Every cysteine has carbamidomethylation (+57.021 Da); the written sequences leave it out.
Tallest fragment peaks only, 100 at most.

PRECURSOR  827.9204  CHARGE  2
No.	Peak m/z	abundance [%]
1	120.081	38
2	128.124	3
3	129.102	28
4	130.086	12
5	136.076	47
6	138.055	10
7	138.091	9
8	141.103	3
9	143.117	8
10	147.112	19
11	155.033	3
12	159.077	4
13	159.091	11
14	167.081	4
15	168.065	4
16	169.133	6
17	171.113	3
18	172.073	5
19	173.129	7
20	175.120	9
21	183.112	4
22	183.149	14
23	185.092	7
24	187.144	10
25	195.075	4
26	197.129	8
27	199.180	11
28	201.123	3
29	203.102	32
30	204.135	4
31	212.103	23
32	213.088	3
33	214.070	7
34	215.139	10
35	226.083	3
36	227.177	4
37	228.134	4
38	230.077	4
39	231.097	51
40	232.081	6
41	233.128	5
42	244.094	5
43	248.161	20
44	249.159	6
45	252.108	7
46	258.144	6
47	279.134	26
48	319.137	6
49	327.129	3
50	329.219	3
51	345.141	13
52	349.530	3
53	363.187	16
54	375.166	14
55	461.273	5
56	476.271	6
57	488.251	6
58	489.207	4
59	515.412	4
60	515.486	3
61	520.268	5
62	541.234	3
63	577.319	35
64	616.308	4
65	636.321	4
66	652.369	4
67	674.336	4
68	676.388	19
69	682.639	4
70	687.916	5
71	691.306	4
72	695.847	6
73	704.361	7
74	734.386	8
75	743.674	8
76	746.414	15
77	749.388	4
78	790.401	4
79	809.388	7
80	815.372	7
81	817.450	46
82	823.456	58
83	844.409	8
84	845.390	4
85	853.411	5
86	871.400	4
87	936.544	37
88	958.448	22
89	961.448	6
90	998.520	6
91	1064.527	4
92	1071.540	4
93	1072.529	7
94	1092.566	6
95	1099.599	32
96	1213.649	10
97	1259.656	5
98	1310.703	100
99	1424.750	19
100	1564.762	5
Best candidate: TENPNYLFVTIDTK
Posterior probability: 0.99
PTMs: none | Formula: C75H115N17O25 | Precursor error: +0.8 ppm | Protein match: Glycosidase (SAMN05444388_101546, A0A1M5GSC5) | Protein's organism: Flavobacterium johnsoniae | Order not fixed by the main ion series: T1-E2
Explained peaks: 147.112 [y1 +K], 248.161 [y2 +T], 363.187 [y3 +D], 476.271 [y4 +I], 577.319 [y5 +T], 676.388 [y6 +V], 823.456 [y7 +F], 936.544 [y8 +L], 1099.599 [y9 +Y], 1213.649 [y10 +N], 1310.703 [y11 +P], 1424.750 [y12 +N], 231.097 [b2 +TE], 345.141 [b3 +N], 129.102 [y1-H2O], 130.086 [y1-NH3], 704.361 [y12-NH3^2+], 213.088 [b2-H2O], 327.129 [b3-H2O], 961.448 [b8-H2O], 203.102 [a2], 173.129 [internal VT-CO], 183.112 [internal VT-H2O], 187.144 [internal TI-CO], 197.129 [internal TI-H2O], 201.123 [internal VT], 212.103 [internal NP], 215.139 [internal TI], 226.083 [internal EN-H2O], 244.094 [internal EN], 375.166 [internal PNY], 461.273 [internal LFVT], 488.251 [internal PNYL], 489.207 [internal NPNY], 734.386 [internal PNYLFV], 120.081 [imm(F)], 136.076 [imm(Y)]

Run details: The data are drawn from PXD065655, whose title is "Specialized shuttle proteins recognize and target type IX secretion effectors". Origin (species): Flavobacterium johnsoniae. Experimental condition: strain: CJ1827 (streptomycin-resistant derivative of ATCC 17061); material: cell lysate; medium: Casitone Yeast Extract (CYE); extract: anti-GFP co-immunoprecipitation after DSSO cross-linking. Protein digestion was performed with trypsin. Instrument: Q Exactive Plus. Charge deconvolution was applied to those fragments whose charge was readable.